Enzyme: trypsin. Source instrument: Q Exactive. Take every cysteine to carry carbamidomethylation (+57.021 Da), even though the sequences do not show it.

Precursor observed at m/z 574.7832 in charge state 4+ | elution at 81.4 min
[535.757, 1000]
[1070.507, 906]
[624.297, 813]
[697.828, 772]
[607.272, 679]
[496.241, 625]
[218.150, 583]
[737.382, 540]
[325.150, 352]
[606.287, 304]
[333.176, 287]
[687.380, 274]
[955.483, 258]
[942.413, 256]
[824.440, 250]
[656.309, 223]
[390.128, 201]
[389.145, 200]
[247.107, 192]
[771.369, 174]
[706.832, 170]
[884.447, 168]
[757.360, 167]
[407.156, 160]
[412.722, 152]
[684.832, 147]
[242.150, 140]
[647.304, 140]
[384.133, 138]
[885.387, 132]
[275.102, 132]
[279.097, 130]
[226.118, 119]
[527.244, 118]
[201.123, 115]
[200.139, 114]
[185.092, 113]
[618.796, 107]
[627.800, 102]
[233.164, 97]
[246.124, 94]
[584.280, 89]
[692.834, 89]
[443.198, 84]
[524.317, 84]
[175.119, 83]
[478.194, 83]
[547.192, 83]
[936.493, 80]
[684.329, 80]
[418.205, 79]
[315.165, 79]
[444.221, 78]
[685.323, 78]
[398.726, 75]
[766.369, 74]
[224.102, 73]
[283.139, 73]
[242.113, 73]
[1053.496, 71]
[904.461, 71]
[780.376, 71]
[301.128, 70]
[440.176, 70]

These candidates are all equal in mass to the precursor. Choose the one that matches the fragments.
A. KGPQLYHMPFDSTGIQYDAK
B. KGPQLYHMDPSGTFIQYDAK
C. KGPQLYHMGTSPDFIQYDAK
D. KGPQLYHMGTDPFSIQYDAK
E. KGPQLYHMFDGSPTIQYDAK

B; KGPQLYHMDPSGTFIQYDAK.

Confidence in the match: 99%
Marked peaks: y2 +AK at 218.150, y3 +D at 333.176, y4 +Y at 496.241, y5 +Q at 624.297, y6 +I at 737.382, y7 +F at 884.447, b5 at 524.317, b6 +Y at 687.380, b7 +H at 824.440, b7 2+ at 412.722, b8 +M at 955.483, b9 +D at 1070.507, b9 2+ at 535.757, b10 2+ +P at 584.280, b11 2+ +S at 627.800, b12 2+ +G at 656.309, b13 2+ +T at 706.832, b14 2+ +F at 780.376, y2-H2O at 200.139, y2-NH3 at 201.123, y3-H2O at 315.165, y5-H2O at 606.287, y5-NH3 at 607.272, b9-NH3 2+ at 527.244, b11-H2O 2+ at 618.796, b12-H2O 2+ at 647.304, b13-H2O 2+ at 697.828, b14-H2O 2+ at 771.369, int. PS at 185.092, int. PSG-H2O at 224.102, int. PQ at 226.118, int. PSG at 242.113, int. QL at 242.150, int. YD at 279.097, int. GPQ at 283.139, int. YH at 301.128, int. HMD at 384.133, int. QYD at 407.156, int. QYDA at 478.194, int. YHMD at 547.192